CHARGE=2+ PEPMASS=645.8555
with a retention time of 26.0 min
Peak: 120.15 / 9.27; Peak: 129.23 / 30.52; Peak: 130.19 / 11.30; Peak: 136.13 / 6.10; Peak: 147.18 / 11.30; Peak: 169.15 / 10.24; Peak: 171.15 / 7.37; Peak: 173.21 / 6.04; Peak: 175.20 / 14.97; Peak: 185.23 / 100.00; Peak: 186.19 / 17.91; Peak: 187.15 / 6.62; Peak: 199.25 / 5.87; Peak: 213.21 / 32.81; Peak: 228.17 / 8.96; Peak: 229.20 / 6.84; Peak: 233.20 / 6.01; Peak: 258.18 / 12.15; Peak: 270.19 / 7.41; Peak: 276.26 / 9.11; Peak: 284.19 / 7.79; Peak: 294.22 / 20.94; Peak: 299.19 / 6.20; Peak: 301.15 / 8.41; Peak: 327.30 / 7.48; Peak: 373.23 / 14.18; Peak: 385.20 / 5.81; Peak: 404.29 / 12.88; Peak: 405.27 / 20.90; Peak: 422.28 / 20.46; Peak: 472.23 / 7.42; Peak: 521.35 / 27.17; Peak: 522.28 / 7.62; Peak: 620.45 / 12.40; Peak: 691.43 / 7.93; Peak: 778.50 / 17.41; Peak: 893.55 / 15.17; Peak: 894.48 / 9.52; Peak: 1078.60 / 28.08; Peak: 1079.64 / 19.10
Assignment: VLGQDSAVVQFK - very strong, 99%
Modifications: none | Calculated monoisotopic mass: 1289.6980 Da | Matched intensity: 70% | Backbone bonds with an ion: 10 of 11 | Taxon: Apis mellifera
Peak assignments: 185.23 = a2 | 213.21 = b2 | 129.23 = y1-H2O | 1078.60 = y10 | 521.35 = y4 | 294.22 = y2 | 405.27 = y3-NH3 | 422.28 = y3 | 1079.64 = y10 isotope | 778.50 = y7 | 893.55 = y8 | 404.29 = y3-H2O | 620.45 = y5 | 147.18 = y1 | 894.48 = y8 isotope | 120.15 = imm F | 276.26 = y2-H2O | 691.43 = y6 | 522.28 = y4 isotope | 270.19 = b3

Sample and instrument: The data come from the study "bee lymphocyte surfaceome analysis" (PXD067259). Sample origin: Apis mellifera. Sample conditions: material: hemocytes; extract: cell-surface tryptic shaving peptides. Digestion protease: trypsin. The instrument in this experiment was Orbitrap Exploris 240; ions were fragmented by HCD. The fragment scans are low resolution (about ±0.5 m/z).